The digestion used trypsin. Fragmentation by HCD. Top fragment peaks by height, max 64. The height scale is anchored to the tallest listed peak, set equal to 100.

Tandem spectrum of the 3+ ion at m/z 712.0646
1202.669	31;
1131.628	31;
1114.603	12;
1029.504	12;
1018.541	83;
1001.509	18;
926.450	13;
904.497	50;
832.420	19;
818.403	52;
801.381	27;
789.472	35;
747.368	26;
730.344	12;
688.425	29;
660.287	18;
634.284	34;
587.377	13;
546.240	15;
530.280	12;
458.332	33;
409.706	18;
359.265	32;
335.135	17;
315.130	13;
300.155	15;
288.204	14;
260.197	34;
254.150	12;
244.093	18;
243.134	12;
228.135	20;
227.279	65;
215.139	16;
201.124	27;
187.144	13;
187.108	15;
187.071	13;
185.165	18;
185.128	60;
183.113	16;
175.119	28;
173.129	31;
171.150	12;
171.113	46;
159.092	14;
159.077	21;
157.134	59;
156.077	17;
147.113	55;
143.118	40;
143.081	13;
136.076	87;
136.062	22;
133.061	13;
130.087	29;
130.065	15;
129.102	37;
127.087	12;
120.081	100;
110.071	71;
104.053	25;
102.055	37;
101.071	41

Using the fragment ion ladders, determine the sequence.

For precursor m/z 712.0646 and charge 3+: neutral mass 2133.172 Da.

For the y series, read from the C-terminus and start from water plus a proton (19.018):
y1 147.113: +128.095 = K
y2 260.197: +113.084 = L/I
y3 359.265: +99.068 = V
y4 458.332: +99.067 = V
y5 587.377: +129.045 = E
y6 688.425: +101.048 = T
y7 789.472: +101.047 = T
y8 904.497: +115.025 = D
y9 1018.541: +114.044 = N
y10 1131.628: +113.087 = L/I
y11 1202.669: +71.041 = A
Remainder from the last y ion to MH+: 931.51 = a gap, left open

Reading from the N-terminal end, the b series starts at a proton (1.007):
b2 171.113: +170.106 = a gap, perhaps A + V, or G + L/I
b3 300.155: +129.042 = E

Across the two ladders, b 300.155 to the complement of y 1202.669: 632.36 = a gap, left open

From these steps alone: {170.106}E{632.36}ALNDTTEVVLK. L stands for leucine or isoleucine, which have the same mass.

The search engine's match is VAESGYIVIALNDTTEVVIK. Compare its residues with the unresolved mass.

VA accounts for the 170.106 gap (calc. 170.106).
SGYIVI accounts for the 632.36 gap (calc. 632.353).
The whole peptide comes to 2133.157 Da, against 2133.172 measured.

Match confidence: very strong
Labelled peaks: 147.113 = y1, 260.197 = y2, 359.265 = y3, 458.332 = y4, 587.377 = y5, 688.425 = y6, 789.472 = y7, 904.497 = y8, 1018.541 = y9, 1131.628 = y10, 1202.669 = y11, 171.113 = b2, 300.155 = b3, 129.102 = y1-H2O, 130.087 = y1-NH3, 1001.509 = y9-NH3, 1114.603 = y10-NH3, 143.118 = a2, 102.055 = imm(E), 136.076 = imm(Y)